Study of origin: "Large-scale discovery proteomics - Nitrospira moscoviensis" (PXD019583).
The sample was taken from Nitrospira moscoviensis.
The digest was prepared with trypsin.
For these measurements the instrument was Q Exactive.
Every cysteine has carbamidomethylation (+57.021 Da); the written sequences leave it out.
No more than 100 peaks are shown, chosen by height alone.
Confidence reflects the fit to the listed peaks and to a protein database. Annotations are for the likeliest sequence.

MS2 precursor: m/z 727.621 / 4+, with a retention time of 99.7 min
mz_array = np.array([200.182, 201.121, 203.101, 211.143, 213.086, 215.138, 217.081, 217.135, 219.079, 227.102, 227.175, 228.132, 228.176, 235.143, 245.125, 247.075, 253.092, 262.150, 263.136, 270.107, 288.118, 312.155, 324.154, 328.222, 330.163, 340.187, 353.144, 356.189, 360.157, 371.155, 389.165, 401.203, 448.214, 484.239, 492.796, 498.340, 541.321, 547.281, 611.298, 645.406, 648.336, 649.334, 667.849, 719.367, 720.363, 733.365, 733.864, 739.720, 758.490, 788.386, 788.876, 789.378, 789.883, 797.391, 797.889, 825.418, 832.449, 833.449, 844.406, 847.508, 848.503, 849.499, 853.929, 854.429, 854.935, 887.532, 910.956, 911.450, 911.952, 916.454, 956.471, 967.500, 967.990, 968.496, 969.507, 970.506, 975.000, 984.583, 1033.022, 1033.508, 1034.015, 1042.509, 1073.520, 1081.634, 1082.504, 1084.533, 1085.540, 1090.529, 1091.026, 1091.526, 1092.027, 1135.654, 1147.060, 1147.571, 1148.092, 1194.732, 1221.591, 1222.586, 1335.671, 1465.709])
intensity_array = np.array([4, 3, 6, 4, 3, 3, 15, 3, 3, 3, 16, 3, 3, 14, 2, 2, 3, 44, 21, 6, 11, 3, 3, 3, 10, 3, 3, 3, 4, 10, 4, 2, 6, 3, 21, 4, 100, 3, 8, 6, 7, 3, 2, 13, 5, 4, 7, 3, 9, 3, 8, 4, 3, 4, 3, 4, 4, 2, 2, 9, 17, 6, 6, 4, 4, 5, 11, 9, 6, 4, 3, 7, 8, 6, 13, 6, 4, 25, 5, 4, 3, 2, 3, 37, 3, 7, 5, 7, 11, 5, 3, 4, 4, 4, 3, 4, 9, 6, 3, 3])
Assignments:
| m/z | ion |
|---|---|
| 227.175 | b2 |
| 228.176 | b2 13C |
| 245.125 | y2-NH3 |
| 262.150 | y2 |
| 270.107 | int(TDA-H2O) |
| 288.118 | int(TDA) |
| 312.155 | int(LTD-H2O) |
| 328.222 | b3 |
| 330.163 | int(LTD) |
| 356.189 | int(NLQ) |
| 360.157 | int(LDM) |
| 389.165 | int(TDAT) |
| 401.203 | int(LTDA) |
| 448.214 | y4 |
| 547.281 | y5 |
| 611.298 | y11 2+ |
| 648.336 | y6 |
| 649.334 | y6 13C |
| 667.849 | y12 2+ |
| 719.367 | y7 |
| 733.365 | y13 2+ |
| 733.864 | y13 2+ 13C |
| 788.386 | y14-H2O 2+ |
| 788.876 | y14-NH3 2+ |
| 789.378 | y14-NH3 2+ 13C |
| 789.883 | y14-NH3 2+ 13C2 |
| 797.391 | y14 2+ |
| 797.889 | y14 2+ 13C |
| 832.449 | y8 |
| 833.449 | y8 13C |
| 853.929 | y15 2+ |
| 854.429 | y15 2+ 13C |
| 854.935 | y15 2+ 13C2 |
| 910.956 | y16 2+ |
| 911.450 | y16 2+ 13C |
| 911.952 | y16 2+ 13C2 |
| 956.471 | b9-H2O |
| 967.500 | y17 2+ |
| 969.507 | y9 |
| 970.506 | y9 13C |
| 1033.022 | y18 2+ |
| 1084.533 | y10 |
| 1085.540 | y10 13C |
| 1090.529 | y19 2+ |
| 1091.026 | y19 2+ 13C |
| 1091.526 | y19 2+ 13C2 |
| 1092.027 | y19 2+ 13C3 |
| 1147.060 | y20 2+ |
| 1147.571 | y20 2+ 13C |
| 1221.591 | y11 |
| 1222.586 | y11 13C |
| 1465.709 | y13 |
Peptide: LLTDATLDMLNLQMLHDHLATVADSR
Probability: 0.99
Molecular formula: C124H207N35O41S2
Explained intensity: 44%
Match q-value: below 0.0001
Protein's organism: Nitrospira moscoviensis